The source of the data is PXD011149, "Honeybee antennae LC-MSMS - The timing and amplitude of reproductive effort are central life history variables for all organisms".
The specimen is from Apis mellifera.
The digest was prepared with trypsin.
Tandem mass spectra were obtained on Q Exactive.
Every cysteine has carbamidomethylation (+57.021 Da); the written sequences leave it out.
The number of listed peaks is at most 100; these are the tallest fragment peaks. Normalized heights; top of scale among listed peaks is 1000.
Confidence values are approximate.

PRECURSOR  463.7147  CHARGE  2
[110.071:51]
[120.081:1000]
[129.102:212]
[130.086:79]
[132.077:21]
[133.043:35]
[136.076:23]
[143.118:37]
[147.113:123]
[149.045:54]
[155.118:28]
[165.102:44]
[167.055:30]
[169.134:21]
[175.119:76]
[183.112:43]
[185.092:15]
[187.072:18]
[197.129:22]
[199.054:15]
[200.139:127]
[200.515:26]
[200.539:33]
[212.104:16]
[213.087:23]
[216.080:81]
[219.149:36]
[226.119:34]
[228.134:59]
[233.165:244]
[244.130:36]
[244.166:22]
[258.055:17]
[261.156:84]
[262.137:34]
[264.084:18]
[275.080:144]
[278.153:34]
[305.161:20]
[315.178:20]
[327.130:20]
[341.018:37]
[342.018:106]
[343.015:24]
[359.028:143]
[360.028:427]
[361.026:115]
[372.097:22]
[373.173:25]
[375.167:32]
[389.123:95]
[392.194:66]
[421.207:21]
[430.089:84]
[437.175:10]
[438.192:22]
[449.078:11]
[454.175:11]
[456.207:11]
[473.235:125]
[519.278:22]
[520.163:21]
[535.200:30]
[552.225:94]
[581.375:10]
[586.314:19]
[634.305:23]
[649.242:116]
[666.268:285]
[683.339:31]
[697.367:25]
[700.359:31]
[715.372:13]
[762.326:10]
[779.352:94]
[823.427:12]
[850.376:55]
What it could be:
- FLNCNMK (high, 99%)
Modified residues: only the fixed ones
Theoretical neutral mass: 925.4150 Da
Precursor error: -0.2 ppm
Explained intensity: 56%
Source protein: Indole-3-acetaldehyde oxidase (LOC724933, A0A7M7IGD2)
Location: 377-383
Protein's organism: Apis mellifera
Neutral mass: 925.415 Da
Stretches of unproven order: none
Assignments: 120.08 -> F immonium; 129.10 -> y1-H2O; 130.09 -> y1-NH3; 133.04 -> C(cam) immonium; 147.11 -> y1; 200.14 -> internal-LN-CO; 228.13 -> internal-LN; 233.17 -> a2; 261.16 -> b2; 275.08 -> internal-NC; 278.15 -> y2; 375.17 -> y3-NH3; 389.12 -> internal-NCN; 392.19 -> y3; 520.16 -> internal-NCNM; 535.20 -> y4-NH3; 552.23 -> y4; 649.24 -> y5-NH3; 666.27 -> y5; 762.33 -> y6-NH3; 779.35 -> y6